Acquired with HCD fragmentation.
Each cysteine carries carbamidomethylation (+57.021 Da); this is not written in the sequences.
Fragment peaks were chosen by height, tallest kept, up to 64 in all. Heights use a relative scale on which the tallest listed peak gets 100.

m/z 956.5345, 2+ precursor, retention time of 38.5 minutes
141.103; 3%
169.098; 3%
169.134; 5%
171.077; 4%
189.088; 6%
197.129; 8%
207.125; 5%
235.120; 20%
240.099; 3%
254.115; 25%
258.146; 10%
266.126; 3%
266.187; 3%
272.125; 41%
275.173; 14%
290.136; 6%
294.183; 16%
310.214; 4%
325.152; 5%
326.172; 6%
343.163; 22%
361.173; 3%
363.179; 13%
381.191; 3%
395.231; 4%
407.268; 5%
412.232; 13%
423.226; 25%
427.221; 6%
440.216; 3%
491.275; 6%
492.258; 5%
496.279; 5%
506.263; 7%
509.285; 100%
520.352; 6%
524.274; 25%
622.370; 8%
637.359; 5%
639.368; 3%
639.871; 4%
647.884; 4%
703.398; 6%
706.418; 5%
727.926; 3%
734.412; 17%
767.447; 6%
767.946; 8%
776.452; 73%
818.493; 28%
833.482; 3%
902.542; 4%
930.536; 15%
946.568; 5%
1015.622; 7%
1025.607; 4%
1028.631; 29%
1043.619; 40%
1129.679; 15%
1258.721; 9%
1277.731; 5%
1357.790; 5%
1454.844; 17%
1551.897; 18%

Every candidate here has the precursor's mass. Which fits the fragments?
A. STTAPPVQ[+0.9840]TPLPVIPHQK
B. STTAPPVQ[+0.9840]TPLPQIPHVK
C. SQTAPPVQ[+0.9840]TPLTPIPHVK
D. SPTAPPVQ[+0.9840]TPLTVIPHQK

Option A: STTAPPVQ[+0.9840]TPLPVIPHQK.

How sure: firm, 99%
Fragment ions:
275.173  y2
412.232  y3
509.285  y4
622.370  y5
818.493  y7
1028.631  y9
1129.679  y10
1258.721  y11
1357.790  y12
1454.844  y13
727.926  y13 2+
1551.897  y14
776.452  y14 2+
189.088  b2
290.136  b3
361.173  b4
258.146  y2-NH3
491.275  y4-H2O
492.258  y4-NH3
767.447  y14-H2O 2+
767.946  y14-NH3 2+
171.077  b2-H2O
272.125  b3-H2O
343.163  b4-H2O
440.216  b5-H2O
141.103  internal AP-CO
169.098  internal AP
169.134  internal PV-CO
197.129  internal PV
207.125  internal PH-CO
235.120  internal PH
266.126  internal HQ
294.183  internal PPV
310.214  internal LPV
326.172  internal PVQ[+0.9840]
363.179  internal PHQ
407.268  internal PLPV
423.226  internal PPVQ[+0.9840]
427.221  internal PVQ[+0.9840]T
520.352  internal PLPVI
524.274  internal PPVQ[+0.9840]T
637.359  internal PVQ[+0.9840]TPL